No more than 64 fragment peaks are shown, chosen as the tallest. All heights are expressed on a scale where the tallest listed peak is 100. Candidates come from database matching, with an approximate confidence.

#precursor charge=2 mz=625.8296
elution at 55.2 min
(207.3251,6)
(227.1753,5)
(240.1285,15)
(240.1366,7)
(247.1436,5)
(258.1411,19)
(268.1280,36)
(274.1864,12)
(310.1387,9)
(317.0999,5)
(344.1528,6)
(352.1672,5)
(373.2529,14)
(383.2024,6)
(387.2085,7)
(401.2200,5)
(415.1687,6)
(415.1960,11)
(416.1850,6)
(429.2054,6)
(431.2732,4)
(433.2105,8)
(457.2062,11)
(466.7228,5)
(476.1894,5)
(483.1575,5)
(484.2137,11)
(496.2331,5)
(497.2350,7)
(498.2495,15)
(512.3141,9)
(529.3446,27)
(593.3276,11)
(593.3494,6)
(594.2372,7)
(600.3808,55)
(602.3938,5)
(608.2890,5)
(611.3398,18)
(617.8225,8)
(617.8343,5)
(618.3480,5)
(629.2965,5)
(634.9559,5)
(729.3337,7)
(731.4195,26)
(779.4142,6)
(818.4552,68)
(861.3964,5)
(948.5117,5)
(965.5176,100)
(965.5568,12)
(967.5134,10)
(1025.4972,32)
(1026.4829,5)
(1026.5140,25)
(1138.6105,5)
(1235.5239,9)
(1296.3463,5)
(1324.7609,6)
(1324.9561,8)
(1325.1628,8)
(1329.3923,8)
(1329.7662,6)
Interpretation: [Carbamidomethyl]-EVFSMAGVVVR
Confidence: low, 45%
Other candidates: E[Carbamidomethyl]VFSMAGVVVR, very low, 15%
The fragments leave the site open.
Measured neutral mass: 1249.645 Da
Fragment ions (top candidate): 965.5176 y9 | 818.4552 y8 | 600.3808 y6 | 268.1280 b2-H2O | 529.3446 y5 | 731.4195 y7 | 258.1411 a2 | 373.2529 y3 | 274.1864 y2 | 415.1960 b3-H2O | 512.3141 y5-NH3 | 433.2105 b3 | 247.1436 internal VF | 401.2200 y8-NH3²⁺

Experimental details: Source species: Homo sapiens. Digestion enzyme: trypsin.